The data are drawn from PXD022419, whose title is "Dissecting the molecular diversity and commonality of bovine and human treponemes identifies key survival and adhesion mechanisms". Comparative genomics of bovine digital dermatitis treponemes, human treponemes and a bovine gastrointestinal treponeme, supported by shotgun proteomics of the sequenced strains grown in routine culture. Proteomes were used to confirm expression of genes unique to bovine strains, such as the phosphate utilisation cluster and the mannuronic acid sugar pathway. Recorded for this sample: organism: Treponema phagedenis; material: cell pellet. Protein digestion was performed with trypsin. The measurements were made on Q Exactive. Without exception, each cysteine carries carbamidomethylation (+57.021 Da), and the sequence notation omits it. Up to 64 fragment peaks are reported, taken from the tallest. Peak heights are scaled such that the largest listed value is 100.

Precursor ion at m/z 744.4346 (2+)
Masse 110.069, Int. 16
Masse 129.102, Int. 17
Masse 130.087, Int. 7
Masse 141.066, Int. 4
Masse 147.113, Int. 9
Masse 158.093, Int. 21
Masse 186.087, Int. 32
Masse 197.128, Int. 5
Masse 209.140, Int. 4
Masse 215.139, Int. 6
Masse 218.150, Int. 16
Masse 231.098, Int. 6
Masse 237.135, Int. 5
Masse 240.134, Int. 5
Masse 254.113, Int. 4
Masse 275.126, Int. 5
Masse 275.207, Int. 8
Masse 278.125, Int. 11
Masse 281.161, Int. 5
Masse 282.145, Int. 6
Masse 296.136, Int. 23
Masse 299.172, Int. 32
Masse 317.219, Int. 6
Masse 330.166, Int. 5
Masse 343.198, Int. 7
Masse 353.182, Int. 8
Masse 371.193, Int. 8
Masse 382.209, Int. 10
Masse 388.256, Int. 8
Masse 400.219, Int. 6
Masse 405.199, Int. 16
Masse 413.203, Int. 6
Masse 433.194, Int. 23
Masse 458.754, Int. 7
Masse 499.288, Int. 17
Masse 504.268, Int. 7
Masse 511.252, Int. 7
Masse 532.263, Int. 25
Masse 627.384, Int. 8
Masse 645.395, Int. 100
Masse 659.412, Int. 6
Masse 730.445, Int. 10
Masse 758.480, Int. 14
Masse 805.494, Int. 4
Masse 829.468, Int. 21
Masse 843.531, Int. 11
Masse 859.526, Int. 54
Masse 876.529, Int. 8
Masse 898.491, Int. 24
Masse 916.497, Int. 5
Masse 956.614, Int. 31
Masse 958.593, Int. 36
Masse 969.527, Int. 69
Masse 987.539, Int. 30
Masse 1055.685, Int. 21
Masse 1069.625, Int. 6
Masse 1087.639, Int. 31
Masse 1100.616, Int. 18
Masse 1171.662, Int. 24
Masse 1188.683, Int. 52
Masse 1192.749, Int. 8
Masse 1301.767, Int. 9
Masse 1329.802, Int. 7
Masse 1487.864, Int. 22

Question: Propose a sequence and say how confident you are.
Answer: SAHHVLLASALAVAK, 90%

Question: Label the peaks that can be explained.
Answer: 129.102 y1-H2O; 130.087 y1-NH3; 141.066 b2-H2O; 147.113 y1; 209.140 internal HV-CO; 218.150 y2; 237.135 internal HV; 275.126 internal HH; 278.125 b3-H2O; 296.136 b3; 317.219 y3; 343.198 internal LASA; 388.256 y4; 405.199 a4; 433.194 b4; 458.754 b9^2+; 504.268 a5; 532.263 b5; 659.412 y7; 730.445 y8; 829.468 b8; 843.531 y9; 898.491 b9-H2O; 916.497 b9; 956.614 y10; 969.527 b10-H2O; 987.539 b10; 1055.685 y11; 1100.616 b11; 1171.662 b12; 1192.749 y12; 1329.802 y13; 1487.864 prec
Another precursor seems to contribute: NALTEVTIPSSVKK [z=2] - 186.087 b2; 275.207 y2; 299.172 b3; 400.219 b4; 645.395 y6; 758.480 y7; 859.526 y8; 958.593 y9; 1087.639 y10; 1188.683 y11; 1301.767 y12